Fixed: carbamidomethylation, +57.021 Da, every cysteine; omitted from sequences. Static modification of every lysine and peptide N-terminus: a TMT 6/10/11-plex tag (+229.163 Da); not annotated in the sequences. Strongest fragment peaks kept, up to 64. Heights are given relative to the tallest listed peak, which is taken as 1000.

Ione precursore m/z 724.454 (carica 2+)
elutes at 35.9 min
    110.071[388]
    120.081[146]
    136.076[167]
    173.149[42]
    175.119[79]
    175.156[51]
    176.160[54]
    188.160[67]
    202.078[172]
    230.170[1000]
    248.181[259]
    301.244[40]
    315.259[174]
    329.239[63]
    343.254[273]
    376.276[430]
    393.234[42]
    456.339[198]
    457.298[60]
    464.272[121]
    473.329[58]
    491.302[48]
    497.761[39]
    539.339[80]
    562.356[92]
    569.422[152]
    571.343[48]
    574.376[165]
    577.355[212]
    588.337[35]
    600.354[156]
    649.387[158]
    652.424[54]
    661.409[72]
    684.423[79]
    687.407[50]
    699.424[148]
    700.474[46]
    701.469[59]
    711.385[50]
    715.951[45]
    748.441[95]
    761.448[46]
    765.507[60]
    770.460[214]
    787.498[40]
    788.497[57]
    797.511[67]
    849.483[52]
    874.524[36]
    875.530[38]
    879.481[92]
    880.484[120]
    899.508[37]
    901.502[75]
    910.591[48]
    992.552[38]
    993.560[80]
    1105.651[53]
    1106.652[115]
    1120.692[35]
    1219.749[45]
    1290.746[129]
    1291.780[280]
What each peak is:
mz,ion
376.276,y1
574.376,y3
661.409,y4
748.441,y5
879.481,y6
1105.651,y8
343.254,b1
456.339,b2
569.422,b3
787.498,b5
874.524,b6
315.259,a1
230.170,cleaved tag
875.530,b6 iso1
Proposed peptide: ILLMSSPTK
Assignment confidence: 0.99
Close rivals: -
PTMs: only the fixed ones
Molecular formula: C60[13C]8H120N12[15N]2O17S
Share of listed intensity explained: 37%
Cleavages seen: 7 of 8
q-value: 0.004
Precursor neutral mass: 1446.893 Da
Residues the ladder does not order: P7-T8

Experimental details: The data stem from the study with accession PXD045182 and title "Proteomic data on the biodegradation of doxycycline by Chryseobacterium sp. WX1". Sample: Chryseobacterium sp. P567. Experimental condition: strain: WX1; material: cells; time: 24 h; medium: doxycycline degradation medium. enzyme=trypsin. Which instrument and fragmentation? Orbitrap Exploris 480 and HCD.